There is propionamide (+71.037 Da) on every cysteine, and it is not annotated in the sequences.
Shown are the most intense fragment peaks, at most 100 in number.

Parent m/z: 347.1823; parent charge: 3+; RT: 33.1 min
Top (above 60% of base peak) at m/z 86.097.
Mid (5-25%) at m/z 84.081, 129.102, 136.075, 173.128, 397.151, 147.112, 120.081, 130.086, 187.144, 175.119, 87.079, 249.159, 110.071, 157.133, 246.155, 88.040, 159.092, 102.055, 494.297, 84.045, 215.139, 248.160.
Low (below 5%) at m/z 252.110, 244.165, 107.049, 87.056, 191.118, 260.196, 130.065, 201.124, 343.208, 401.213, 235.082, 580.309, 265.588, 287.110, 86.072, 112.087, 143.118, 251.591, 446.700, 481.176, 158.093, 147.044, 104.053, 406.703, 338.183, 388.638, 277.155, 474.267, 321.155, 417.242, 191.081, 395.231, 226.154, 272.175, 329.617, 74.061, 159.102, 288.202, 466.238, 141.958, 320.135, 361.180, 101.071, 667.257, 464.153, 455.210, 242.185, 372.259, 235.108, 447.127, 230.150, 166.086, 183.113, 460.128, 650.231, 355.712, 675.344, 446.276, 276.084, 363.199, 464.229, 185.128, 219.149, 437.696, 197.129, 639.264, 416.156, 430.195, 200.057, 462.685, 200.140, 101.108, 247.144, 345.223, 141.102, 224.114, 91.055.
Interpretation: LNHNDWIK [confident]
Modifications: none
Theoretical neutral mass: 1038.5247 Da
Error: +0.4 ppm
Bond coverage: 5 of 7
Protein match: V-type proton ATPase subunit C 1 (ATP6V1C1, P21283)
Location: 192-199
Neutral mass: 1038.525 Da
Residues whose order the peaks leave open: L1-N2, N4-D5
Annotated peaks: 147.112 (y1), 74.061 (y1(2+)), 260.196 (y2), 446.276 (y3), 675.344 (y5), 406.703 (y6(2+)), 129.102 (y1-18), 130.086 (y1-17), 242.185 (y2-18), 455.210 (y7-17(2+)), 200.140 (a2), 416.156 (NDW internal), 481.176 (NHND internal), 84.081 (imm K-17), 86.097 (imm L/I), 87.056 (imm N), 88.040 (imm D), 101.108 (imm K), 110.071 (imm H), 159.092 (imm W)

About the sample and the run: Organism: Homo sapiens. Experimental condition: material: brain tissue, Brodmann area 39; extract: sarkosyl-insoluble fraction; clinical group: corticobasal degeneration. Digestion: trypsin. Fragmentation: HCD; instrument: Q Exactive HF.